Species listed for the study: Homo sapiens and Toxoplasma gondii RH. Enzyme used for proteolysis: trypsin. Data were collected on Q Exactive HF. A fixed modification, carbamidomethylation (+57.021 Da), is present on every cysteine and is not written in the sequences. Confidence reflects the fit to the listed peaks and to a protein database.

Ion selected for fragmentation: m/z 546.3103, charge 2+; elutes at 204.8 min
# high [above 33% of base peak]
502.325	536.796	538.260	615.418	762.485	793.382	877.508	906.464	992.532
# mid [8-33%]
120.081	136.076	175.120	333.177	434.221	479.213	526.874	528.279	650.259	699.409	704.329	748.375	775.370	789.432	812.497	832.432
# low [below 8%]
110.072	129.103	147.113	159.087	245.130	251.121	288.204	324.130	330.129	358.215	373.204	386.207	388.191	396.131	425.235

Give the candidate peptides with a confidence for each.
1. VDDFLTILR 99%

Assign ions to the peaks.
mz,ion
175.120,y1
288.204,y2
502.325,y4
615.418,y5
762.485,y6
877.508,y7
992.532,y8
330.129,b3
120.081,F immonium

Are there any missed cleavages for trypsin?
None.